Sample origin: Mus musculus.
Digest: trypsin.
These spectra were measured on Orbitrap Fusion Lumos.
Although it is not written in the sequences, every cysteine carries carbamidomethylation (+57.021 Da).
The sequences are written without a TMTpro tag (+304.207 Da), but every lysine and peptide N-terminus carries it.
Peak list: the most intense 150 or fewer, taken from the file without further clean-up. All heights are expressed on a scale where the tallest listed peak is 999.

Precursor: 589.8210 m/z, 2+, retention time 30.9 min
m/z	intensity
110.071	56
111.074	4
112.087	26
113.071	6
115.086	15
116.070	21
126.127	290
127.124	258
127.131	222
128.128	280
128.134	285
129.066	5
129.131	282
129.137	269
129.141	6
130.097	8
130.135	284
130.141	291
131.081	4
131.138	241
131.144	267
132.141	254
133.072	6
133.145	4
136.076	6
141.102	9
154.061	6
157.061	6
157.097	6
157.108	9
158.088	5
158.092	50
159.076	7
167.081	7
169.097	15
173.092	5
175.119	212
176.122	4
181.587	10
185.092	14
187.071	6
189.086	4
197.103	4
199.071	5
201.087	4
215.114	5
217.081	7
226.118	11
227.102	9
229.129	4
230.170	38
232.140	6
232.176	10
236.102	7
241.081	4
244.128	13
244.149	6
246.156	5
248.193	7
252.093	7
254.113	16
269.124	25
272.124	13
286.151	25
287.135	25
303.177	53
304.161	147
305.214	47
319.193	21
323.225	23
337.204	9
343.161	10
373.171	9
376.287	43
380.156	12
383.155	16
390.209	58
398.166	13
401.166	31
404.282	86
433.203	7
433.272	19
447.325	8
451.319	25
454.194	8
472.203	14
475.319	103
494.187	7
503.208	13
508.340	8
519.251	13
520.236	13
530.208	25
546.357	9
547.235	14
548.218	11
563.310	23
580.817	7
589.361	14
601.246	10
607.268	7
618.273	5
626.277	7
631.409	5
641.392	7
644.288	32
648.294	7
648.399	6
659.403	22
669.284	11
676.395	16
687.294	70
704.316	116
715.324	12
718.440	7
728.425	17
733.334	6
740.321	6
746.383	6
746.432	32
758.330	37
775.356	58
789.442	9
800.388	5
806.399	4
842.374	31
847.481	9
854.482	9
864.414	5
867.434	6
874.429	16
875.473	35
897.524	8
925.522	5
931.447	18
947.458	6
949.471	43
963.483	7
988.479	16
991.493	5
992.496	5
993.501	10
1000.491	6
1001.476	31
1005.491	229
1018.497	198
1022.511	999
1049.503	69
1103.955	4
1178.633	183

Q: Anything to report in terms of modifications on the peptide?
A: No, none.

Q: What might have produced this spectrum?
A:
1. VAPSSEER	0.99

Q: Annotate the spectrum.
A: 175.12 is y1 | 304.16 is y2 | 433.20 is y3 | 520.24 is y4 | 607.27 is y5 | 704.32 is y6 | 775.36 is y7 | 404.28 is b1 | 475.32 is b2 | 659.40 is b4 | 746.43 is b5 | 875.47 is b6 | 157.11 is y1-H2O | 158.09 is y1-NH3 | 286.15 is y2-H2O | 287.14 is y2-NH3 | 503.21 is y4-NH3 | 687.29 is y6-NH3 | 758.33 is y7-NH3 | 641.39 is b4-H2O | 728.43 is b5-H2O | 376.29 is a1 | 447.33 is a2 | 631.41 is a4 | 718.44 is a5 | 847.48 is a6 | 580.82 is precursor-H2O(2+) | 1178.63 is precursor | 254.11 is internal-PSS-H2O | 272.12 is internal-PSS | 343.16 is internal-APSS | 401.17 is internal-PSSE | 530.21 is internal-PSSEE | 112.09 is R-NH3 immonium | 305.21 is tag ion | 126.13 is reporter ion | 127.12 is reporter ion | 127.13 is reporter ion | 128.13 is reporter ion | 128.13 is reporter ion | 129.13 is reporter ion | 129.14 is reporter ion | 129.14 is reporter ion | 130.14 is reporter ion | 130.14 is reporter ion | 131.14 is reporter ion | 131.14 is reporter ion | 132.14 is reporter ion | 133.15 is reporter ion | 176.12 is y1+i